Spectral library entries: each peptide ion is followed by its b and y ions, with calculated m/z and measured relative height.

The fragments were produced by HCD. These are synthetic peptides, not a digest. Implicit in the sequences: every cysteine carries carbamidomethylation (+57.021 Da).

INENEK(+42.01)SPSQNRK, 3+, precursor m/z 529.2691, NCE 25
228.134 [16] "b_2"
357.177 [4] "b_3"
365.204 [6] "y_6 2+"
385.688 [1] "b_6 2+"
408.720 [6] "y_7 2+"
493.773 [9] "y_8 2+"
545.315 [2] "y_4"
558.294 [8] "y_9 2+"
615.315 [25] "y_10 2+"
679.837 [74] "y_11 2+"
720.347 [2] "b_12 2+"
729.400 [6] "y_6"
736.858 [100] "y_12 2+"
816.432 [3] "y_7"

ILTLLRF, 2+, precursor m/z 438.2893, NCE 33
227.175 [12] "b_2"
322.187 [3] "y_2"
328.223 [2] "b_3"
435.271 [12] "y_3"
548.355 [12] "y_4"
649.403 [100] "y_5"
762.487 [28] "y_6"

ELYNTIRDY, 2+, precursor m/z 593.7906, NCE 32
182.081 [11] "y_1"
243.134 [24] "b_2"
297.108 [4] "y_2"
406.197 [3] "b_3"
453.209 [33] "y_3"
566.293 [36] "y_4"
667.341 [55] "y_5"
781.384 [97] "y_6"
890.473 [2] "b_7"
944.447 [100] "y_7"
1005.500 [2] "b_8"
1057.531 [3] "y_8"